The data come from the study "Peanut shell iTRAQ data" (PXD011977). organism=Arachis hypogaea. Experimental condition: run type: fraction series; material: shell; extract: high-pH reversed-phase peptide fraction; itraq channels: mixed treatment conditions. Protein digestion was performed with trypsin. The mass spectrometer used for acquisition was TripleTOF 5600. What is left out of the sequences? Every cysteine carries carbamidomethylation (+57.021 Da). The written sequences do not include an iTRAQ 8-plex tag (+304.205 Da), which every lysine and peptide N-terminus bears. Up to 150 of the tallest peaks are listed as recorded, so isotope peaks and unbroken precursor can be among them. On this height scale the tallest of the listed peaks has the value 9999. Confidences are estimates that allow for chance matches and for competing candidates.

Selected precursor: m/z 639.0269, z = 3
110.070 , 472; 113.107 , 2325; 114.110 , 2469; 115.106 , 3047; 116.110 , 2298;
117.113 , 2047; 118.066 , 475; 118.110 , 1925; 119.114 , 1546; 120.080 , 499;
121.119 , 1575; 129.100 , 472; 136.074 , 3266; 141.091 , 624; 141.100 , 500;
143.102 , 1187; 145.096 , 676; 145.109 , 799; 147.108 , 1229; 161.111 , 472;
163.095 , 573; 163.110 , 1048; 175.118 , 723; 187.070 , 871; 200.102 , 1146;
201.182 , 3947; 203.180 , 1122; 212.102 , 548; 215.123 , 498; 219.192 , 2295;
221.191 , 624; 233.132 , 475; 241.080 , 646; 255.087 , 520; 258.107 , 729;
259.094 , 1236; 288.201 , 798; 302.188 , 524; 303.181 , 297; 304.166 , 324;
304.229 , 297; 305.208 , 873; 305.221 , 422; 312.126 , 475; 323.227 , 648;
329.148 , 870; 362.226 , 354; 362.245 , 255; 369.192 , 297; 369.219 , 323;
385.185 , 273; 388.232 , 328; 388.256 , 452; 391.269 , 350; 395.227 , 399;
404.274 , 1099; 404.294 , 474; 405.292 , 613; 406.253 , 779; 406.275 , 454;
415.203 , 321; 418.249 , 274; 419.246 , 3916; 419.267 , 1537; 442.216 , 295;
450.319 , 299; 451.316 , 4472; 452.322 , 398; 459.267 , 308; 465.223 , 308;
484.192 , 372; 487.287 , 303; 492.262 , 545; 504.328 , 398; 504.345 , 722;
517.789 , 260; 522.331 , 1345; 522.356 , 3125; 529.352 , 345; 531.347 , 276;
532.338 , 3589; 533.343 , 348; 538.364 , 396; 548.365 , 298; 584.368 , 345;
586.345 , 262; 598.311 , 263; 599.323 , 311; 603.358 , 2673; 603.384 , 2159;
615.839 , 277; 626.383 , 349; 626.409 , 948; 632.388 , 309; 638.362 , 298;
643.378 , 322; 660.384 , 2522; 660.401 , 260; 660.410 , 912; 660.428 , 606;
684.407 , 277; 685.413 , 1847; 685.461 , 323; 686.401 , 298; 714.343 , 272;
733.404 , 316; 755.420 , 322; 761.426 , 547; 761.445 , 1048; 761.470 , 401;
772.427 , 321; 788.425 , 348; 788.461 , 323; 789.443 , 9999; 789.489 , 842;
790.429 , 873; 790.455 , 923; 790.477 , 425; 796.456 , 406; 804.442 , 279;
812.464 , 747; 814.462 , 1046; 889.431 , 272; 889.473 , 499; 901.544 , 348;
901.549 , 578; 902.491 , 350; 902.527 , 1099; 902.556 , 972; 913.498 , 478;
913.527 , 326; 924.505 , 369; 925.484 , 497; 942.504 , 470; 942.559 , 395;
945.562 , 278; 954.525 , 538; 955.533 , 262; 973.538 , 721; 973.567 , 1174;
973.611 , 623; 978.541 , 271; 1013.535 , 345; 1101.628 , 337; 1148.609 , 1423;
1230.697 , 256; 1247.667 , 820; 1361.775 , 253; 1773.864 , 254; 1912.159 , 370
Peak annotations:
451.316 → y1 +K
522.356 → y2 +A
685.413 → y3 +Y
814.462 → y4 +E
942.504 → y5 +Q
532.338 → b2 +NL
603.384 → b3 +A
660.410 → b4 +G
789.443 → b5 +E
902.527 → b6 +I
973.567 → b7 +A
1101.628 → b8 +Q
796.456 → y4-H2O
924.505 → y5-H2O
925.484 → y5-NH3
586.345 → b3-NH3
643.378 → b4-NH3
772.427 → b5-NH3
391.269 → a1
504.345 → a2
761.445 → a5
945.562 → a7
258.107 → int. AGE
329.148 → int. AQE
136.074 → imm. Y
113.107 → reporter ion
114.110 → reporter ion
115.106 → reporter ion
116.110 → reporter ion
117.113 → reporter ion
118.110 → reporter ion
119.114 → reporter ion
121.119 → reporter ion
452.322 → y1 iso1
533.343 → b2 iso1
Match: NLAGEIAQEYAK, probability 99%
Chemical formula: C71[13C]14H139N21[15N]2O26
Theoretical neutral mass: 1914.0672 Da
Error: -4.3 ppm
Backbone bonds with an ion: 10 of 11
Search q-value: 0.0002
Protein: 26S proteasome non-ATPase regulatory subunit 2 homolog (Ahy_A03g015199, A0A445E060)
Precursor neutral mass: 1914.059 Da
Residues the ladder does not order: N1-L2